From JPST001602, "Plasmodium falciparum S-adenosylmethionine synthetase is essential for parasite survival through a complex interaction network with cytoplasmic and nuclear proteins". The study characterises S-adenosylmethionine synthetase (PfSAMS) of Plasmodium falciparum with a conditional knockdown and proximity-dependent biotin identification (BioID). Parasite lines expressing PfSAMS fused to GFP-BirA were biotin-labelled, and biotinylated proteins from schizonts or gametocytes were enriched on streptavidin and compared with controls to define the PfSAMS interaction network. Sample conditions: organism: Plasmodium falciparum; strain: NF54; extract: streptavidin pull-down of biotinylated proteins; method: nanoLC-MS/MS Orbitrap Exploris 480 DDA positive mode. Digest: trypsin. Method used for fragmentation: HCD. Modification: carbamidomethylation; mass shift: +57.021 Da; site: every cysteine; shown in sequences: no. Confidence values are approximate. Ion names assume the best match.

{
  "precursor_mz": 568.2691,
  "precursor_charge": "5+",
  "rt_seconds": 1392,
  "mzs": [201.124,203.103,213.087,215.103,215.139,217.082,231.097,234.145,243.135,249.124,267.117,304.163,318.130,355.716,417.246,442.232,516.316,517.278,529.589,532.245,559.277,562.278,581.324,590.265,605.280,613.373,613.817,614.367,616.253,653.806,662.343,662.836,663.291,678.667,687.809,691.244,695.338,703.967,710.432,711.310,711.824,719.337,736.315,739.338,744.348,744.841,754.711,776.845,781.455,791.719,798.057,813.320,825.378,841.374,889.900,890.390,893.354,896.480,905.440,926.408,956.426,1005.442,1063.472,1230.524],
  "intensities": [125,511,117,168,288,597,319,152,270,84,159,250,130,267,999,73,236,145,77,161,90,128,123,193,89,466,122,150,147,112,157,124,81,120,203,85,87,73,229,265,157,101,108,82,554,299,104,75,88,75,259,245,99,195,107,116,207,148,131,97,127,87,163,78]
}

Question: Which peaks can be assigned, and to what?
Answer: 217.08 b2 | 304.16 y2 | 318.13 b3 | 355.72 y6(2+) | 417.25 y3 | 516.32 y4 | 517.28 y9(2+) | 581.32 y10(2+) | 613.37 y5 | 678.67 y17(3+) | 691.24 b6 | 710.43 y6 | 754.71 y19(3+) | 781.46 y7 | 896.48 y8

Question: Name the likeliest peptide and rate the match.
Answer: SETEEDLDLERDEDKHDAPPVIER
Match probability: 99%
Runners-up: none in contention